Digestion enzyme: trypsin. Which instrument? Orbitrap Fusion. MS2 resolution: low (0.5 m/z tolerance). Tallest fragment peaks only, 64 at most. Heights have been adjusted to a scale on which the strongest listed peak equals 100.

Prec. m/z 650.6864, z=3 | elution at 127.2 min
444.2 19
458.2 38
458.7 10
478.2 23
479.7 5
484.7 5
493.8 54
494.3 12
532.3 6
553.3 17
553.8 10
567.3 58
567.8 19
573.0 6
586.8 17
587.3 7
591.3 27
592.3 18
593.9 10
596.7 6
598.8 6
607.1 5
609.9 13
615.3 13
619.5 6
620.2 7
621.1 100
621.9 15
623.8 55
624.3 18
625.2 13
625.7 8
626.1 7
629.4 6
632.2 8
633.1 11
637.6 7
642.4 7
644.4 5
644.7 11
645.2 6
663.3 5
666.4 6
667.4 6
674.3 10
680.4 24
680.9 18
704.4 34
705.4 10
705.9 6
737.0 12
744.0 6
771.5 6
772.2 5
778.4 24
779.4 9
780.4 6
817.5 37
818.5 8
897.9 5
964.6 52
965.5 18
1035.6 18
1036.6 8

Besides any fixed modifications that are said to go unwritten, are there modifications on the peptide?
The answer is yes: a TMTpro tag on the N-terminus.

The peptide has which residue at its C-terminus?
The residue is arginine (R).

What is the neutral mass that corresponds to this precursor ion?
Subtract 1.00728 from the m/z and multiply the result by 3: 1949.037 Da.

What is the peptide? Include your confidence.
[TMTpro]-QVMDHAFLLLSSER [99%]

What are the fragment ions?
567.3 b(7)++, 623.8 b(8)++, 493.8 b(6)++, 964.6 y(8), 458.2 b(5)++, 817.5 y(7), 704.4 y(6), 591.3 y(5), 778.4 b(4), 680.4 b(9)++, 478.2 y(4), 1035.6 y(9), 965.5 y(8) isotope, 586.8 y(10)++, 737.0 b(10)++, 705.4 y(6) isotope, 779.4 b(4) isotope, 1036.6 y(9) isotope, 818.5 y(7) isotope, 532.3 b(2), 663.3 b(3), 644.4 y(11)++

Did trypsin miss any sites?
None.

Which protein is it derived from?
Protein-glutamine gamma-glutamyltransferase 4 (TGM4, A0A5F8AHV0), residues 449 to 462 (shared; other genes: 1).

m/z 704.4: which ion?
The identity of the m/z 704.4 peak is y(6): the last 6 residues (LLSSER), charge 1+.